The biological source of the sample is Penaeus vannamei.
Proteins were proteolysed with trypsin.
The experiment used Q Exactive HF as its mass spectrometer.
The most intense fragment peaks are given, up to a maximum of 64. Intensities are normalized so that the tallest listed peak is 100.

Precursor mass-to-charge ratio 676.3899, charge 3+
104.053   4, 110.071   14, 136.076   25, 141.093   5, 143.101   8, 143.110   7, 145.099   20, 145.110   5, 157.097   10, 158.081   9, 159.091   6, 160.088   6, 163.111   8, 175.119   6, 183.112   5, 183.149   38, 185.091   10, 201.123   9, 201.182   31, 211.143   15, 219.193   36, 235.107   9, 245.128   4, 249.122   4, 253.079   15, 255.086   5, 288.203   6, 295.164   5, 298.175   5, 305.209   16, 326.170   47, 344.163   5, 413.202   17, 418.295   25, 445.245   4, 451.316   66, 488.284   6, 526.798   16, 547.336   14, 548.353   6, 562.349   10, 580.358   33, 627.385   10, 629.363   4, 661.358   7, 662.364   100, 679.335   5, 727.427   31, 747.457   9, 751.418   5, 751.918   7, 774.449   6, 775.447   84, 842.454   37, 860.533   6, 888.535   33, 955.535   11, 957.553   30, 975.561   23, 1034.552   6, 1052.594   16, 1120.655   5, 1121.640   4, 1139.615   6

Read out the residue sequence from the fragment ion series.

The precursor appears at m/z 676.3899 with charge 3+; its neutral mass is 2026.148 Da.

We read the y series from the C-terminus, starting from water plus a proton (19.018):
y1 451.316: +432.298 = K(+304.21)
y2 580.358: +129.042 = E
y3 727.427: +147.069 = F
y4 842.454: +115.027 = D
y5 955.535: +113.081 = L/I
y6 1052.594: +97.059 = P
y7 1139.615: +87.021 = S
Last y ion to whole peptide (MH+): 887.54 = unidentified residues

b series | from N-terminus | start H+ (1.007):
b1 418.295: +417.288 = L/I with the terminal +304.21
b2 547.336: +129.041 = E
b3 662.364: +115.028 = D
b4 775.447: +113.083 = L/I
b5 888.535: +113.088 = L/I
b6 975.561: +87.026 = S

The match is the peptide (+304.21)-LEDLISPLDFEK(+304.21). Its calculated mass is 2026.145 Da. Note that the steps do not separate L from I.

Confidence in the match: confident, 99%
Marked peaks: y1 at 451.316, y2 at 580.358, y3 at 727.427, y4 at 842.454, y5 at 955.535, y6 at 1052.594, y6 2+ at 526.798, y7 at 1139.615, b1 at 418.295, b2 at 547.336, b3 at 662.364, b4 at 775.447, b5 at 888.535, b6 at 975.561, y2-H2O at 562.349, b6-H2O at 957.553, a4 at 747.457, a5 at 860.533, int(SP-CO) at 157.097, int(IS-H2O) at 183.112, int(PL-CO) at 183.149, int(SP) at 185.091, int(IS) at 201.123, int(PL) at 211.143, int(ISP) at 298.175, int(PLD) at 326.170, int(SPLD) at 413.202, whole tag at 305.209